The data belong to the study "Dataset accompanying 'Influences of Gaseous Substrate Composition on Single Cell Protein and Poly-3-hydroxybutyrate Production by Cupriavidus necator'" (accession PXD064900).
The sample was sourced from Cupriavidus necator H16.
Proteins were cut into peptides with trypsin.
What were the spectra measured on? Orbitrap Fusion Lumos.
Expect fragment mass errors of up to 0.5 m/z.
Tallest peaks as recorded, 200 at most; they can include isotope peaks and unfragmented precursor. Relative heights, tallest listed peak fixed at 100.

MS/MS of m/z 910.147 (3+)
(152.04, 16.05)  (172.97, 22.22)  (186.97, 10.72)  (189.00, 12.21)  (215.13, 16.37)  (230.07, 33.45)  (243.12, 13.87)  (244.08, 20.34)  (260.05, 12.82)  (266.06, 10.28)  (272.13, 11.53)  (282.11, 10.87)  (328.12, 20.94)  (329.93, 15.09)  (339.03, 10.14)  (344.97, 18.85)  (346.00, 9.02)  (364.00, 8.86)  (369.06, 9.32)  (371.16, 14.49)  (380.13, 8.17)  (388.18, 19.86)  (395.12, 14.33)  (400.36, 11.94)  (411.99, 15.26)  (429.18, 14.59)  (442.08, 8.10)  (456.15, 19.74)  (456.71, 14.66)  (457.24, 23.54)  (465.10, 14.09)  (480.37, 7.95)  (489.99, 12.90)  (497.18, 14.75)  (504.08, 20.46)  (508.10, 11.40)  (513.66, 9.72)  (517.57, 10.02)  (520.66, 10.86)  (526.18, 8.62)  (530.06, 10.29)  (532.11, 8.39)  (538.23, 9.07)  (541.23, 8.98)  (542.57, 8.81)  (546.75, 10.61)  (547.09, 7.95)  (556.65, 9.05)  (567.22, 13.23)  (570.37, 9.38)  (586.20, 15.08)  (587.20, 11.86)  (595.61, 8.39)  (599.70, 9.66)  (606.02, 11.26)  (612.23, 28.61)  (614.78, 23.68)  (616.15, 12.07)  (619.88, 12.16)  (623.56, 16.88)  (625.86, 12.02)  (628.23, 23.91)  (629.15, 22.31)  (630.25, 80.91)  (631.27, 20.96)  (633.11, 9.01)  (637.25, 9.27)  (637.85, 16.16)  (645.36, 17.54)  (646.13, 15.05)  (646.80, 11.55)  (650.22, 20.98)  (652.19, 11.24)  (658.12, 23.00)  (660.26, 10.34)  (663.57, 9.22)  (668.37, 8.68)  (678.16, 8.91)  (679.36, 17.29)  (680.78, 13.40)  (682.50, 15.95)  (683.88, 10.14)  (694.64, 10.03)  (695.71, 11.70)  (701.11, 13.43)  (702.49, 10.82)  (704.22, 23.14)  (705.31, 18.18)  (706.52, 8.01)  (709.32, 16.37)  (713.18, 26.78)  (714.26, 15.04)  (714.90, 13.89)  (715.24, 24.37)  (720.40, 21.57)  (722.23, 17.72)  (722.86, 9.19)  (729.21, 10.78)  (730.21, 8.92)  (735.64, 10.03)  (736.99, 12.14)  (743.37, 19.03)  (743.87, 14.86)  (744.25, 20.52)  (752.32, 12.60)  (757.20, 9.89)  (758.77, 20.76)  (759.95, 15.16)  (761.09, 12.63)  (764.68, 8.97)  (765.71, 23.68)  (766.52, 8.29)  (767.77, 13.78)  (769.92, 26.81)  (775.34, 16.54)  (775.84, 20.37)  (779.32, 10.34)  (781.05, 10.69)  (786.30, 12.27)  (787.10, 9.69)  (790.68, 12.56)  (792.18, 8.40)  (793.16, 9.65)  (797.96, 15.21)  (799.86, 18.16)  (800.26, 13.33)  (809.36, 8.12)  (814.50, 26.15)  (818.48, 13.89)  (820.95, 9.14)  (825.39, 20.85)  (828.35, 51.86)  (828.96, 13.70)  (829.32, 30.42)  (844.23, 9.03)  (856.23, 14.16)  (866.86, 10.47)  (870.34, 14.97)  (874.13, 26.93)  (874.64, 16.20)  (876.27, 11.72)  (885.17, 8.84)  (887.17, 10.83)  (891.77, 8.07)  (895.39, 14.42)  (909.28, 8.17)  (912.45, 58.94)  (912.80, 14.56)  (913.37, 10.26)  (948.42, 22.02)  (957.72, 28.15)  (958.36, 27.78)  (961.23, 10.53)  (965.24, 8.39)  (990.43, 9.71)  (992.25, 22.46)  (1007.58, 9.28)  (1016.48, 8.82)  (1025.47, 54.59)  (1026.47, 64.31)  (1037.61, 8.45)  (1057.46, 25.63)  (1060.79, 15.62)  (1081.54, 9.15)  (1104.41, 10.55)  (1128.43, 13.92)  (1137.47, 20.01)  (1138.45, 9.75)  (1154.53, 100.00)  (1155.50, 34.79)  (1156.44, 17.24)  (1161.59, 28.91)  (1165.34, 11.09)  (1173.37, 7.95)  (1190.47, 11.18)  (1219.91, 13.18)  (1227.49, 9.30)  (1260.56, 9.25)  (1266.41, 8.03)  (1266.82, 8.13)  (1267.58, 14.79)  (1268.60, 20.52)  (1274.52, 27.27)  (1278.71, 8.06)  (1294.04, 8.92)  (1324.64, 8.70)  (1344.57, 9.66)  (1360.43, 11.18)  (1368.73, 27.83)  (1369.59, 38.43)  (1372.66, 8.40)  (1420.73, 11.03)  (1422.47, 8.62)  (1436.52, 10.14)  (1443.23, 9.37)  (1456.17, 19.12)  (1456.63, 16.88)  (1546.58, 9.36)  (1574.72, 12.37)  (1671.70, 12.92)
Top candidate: SLAKGEEITQDTSTLENPAILEQLK (confident)
Formula: C117H198N30O44
Theoretical neutral mass: 2727.4178 Da
Bonds covered: 16 of 24
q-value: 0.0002
Observed mass: 2727.419 Da
Ion assignments: y2-NH3 243.12 | a3 244.08 | y2 260.05 | b3 272.13 | y3-NH3 371.16 | y3 388.18 | b5 457.24 | b6 586.20 | y5 630.25 | y5 isotope 631.27 | b12²⁺ 637.25 | b13²⁺ 680.78 | b7 715.24 | y6 743.37 | y7 814.50 | b8 828.35 | b9-NH3 912.45 | y9 1025.47 | b10 1057.46 | y10 1154.53 | y10 isotope 1155.50 | y11 1267.58 | y12 1368.73 | b15 1574.72 | y15 1671.70